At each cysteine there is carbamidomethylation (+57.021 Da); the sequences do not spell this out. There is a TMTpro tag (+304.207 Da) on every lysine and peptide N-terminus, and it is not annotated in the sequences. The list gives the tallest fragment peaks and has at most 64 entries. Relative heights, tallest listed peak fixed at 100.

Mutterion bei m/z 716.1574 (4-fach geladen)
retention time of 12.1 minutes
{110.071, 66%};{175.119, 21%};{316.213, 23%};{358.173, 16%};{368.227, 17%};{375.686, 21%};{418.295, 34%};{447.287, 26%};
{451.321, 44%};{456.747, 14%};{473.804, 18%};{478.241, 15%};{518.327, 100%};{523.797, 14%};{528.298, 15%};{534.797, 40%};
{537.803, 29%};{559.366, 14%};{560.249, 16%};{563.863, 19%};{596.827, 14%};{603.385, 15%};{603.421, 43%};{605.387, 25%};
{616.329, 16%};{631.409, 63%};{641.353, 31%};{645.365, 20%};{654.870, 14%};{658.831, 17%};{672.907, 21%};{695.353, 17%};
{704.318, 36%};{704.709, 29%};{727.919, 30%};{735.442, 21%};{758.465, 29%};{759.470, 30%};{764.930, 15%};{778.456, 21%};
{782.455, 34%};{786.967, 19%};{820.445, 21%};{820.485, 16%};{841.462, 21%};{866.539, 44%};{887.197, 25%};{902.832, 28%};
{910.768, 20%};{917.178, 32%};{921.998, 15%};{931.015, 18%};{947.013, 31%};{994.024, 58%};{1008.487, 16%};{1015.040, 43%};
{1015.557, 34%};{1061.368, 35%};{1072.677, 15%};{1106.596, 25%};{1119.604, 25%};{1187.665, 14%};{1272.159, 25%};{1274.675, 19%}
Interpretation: AAALQPLPATHAALYHGMALALLSR
Match probability: 90%
Next best: none
Formula: C124[13C]7H214N34[15N]2O33S; Monoisotopic mass: 2860.6070 Da; Bonds covered: 10 of 24; Source protein: RNA polymerase II-associated protein 1 (RPAP1, Q9BWH6); Protein's organism: Homo sapiens; Observed mass: 2860.600 Da; Residues the ladder does not order: A1-A2, P6-L7, P8-L14, H16-L20, L22-S24
Identified fragments: 518.327 is b3, 110.071 is imm(H), 631.409 is b4, 534.797 is y10++, 947.013 is y18++, 759.470 is b5, 447.287 is b2, 175.119 is y1, 616.329 is y11++, 478.241 is int. PATHA, 559.366 is y5, 1187.665 is b21++

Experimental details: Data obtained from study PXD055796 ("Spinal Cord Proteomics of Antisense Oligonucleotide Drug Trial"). Source organism: Homo sapiens. Sample conditions: run type: fraction series; material: spinal cord tissue; extract: high-pH reversed-phase peptide fraction; fraction: 49. Protein cleavage by trypsin. Mass spectrometer: Orbitrap Astral. Fragmentation method: HCD.